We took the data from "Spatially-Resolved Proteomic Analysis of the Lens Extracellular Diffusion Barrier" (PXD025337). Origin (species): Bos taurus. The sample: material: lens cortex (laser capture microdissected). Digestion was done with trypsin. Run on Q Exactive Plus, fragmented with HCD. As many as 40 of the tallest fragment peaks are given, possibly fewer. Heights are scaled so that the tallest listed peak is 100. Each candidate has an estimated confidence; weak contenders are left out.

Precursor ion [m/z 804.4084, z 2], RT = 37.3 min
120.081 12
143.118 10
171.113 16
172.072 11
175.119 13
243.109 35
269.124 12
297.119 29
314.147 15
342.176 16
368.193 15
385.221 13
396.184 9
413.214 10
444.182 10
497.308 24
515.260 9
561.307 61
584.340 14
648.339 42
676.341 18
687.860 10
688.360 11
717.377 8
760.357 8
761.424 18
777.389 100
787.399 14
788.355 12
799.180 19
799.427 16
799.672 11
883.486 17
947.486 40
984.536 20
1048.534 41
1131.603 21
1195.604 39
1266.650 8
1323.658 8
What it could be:
1. VANGAFTGEISPGM[Oxidation]IK | confident
Formula: C70H114N18O23S
Precursor error: -0.2 ppm
Explained intensity: 61%
From protein: Triosephosphate isomerase (TPI1, Q5E956)
Position in protein: 70-85
Marked peaks: 561.307: y5 | 648.339: y6 +S | 761.424: y7 +I | 947.486: y9 +GE | 1048.534: y10 +T | 1195.604: y11 +F | 1266.650: y12 +A | 1323.658: y13 +G | 171.113: b2 +VA | 342.176: b4 +NG | 413.214: b5 +A | 497.308: y5-CH4SO | 584.340: y6-CH4SO | 883.486: y9-CH4SO | 984.536: y10-CH4SO | 1131.603: y11-CH4SO | 396.184: b5-NH3 | 143.118: a2 | 385.221: a5 | 172.072: int. NG | 243.109: int. ANG | 314.147: int. ANGA | 120.081: immonium F